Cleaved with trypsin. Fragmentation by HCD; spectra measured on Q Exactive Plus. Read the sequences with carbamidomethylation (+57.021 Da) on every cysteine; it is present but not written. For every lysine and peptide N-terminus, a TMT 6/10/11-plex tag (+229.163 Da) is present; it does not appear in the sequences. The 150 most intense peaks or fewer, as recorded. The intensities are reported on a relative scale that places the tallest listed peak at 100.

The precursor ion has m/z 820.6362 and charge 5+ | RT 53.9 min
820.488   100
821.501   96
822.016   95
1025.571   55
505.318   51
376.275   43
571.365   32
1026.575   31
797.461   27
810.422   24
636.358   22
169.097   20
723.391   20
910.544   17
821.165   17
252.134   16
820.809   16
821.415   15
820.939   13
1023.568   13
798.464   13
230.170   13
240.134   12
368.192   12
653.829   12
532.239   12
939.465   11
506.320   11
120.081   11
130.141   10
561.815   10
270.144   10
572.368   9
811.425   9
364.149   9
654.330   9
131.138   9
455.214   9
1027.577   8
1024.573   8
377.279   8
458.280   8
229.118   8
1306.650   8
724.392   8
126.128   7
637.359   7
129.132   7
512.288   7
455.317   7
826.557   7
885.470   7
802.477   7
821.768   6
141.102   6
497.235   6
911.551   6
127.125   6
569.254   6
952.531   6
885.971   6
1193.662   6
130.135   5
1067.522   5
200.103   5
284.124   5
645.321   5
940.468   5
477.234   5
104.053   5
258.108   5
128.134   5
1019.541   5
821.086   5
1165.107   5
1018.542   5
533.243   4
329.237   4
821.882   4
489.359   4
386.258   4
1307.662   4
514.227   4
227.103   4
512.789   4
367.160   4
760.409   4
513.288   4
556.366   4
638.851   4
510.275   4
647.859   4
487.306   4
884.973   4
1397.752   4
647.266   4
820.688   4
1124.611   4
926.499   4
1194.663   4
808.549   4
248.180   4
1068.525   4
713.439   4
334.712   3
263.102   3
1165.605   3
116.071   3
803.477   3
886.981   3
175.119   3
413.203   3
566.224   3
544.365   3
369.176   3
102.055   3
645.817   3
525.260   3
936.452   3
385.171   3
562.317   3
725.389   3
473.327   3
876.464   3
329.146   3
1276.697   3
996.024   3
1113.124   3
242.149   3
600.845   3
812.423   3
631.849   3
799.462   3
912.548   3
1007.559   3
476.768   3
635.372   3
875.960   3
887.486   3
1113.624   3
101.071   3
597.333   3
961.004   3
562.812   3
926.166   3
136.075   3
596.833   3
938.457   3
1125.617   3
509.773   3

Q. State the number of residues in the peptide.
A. 32 residues long.

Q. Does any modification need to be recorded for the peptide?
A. No, nothing to report.

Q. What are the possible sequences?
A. VELPEIDPATFDLTPKPAAEEAPAAQESSMEK
Probability correct: 99%

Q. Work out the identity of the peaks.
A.
mz,ion
1025.571,b7
505.318,y2
376.275,y1
571.365,b3
1026.575,b7+i
797.461,b5
810.422,y5
636.358,y3
169.097,int PA
723.391,y4
910.544,b6
252.134,int PAT-H2O
798.464,b5+i
230.170,whole tag
240.134,int PAA
368.192,int PAAQ
653.829,y10^2
532.239,int PATFD
939.465,y6
506.320,y2+i
120.081,immonium F
130.141,tag reporter
270.144,int PAT
572.368,b3+i
811.425,y5+i
364.149,int TFD
654.330,y10^2+i
131.138,tag reporter
455.214,int PEID
1027.577,b7+2i
377.279,y1+i
458.280,b2
229.118,int ID
1306.650,y10
724.392,y4+i
126.128,tag reporter
637.359,y3+i
129.132,tag reporter
455.317,int PK
141.102,int PA-CO
497.235,int PAAQE
911.551,b6+i
127.125,tag reporter
569.254,int PAAEEA
1193.662,b9
130.135,tag reporter
1067.522,y7
200.103,int AQ
284.124,int DPA
645.321,y10-NH3^2
940.468,y6+i
477.234,int TFDL
104.053,immonium M
258.108,int QE
128.134,tag reporter
1165.107,y18^2
533.243,int PATFD+i
329.237,b1
1307.662,y10+i
227.103,int PE
556.366,int TPK
487.306,y2-H2O
1194.663,b9+i
1068.525,y7+i
263.102,int FD
1165.605,y18^2+i
369.176,int PAAE
102.055,immonium E
525.260,y7-H2O^2
385.171,int DPAT
725.389,y4+2i
329.146,int AQE
1276.697,b10-H2O
1113.124,b16^2
812.423,y5+2i
799.462,b5+2i
912.548,b6+2i
1007.559,b7-H2O
1113.624,b16^2+i
101.071,immonium Q

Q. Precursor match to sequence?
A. We calculate m/z 820.6338, so the error is +2.9 ppm.

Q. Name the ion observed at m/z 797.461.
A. m/z: 797.461 | Ion: b5 | Description: the first 5 residues (VELPE), charge 1+

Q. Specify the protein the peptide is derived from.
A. OmpH family outer membrane protein (E8L03_09855, A0ABX6NF63), residues 216 to 247.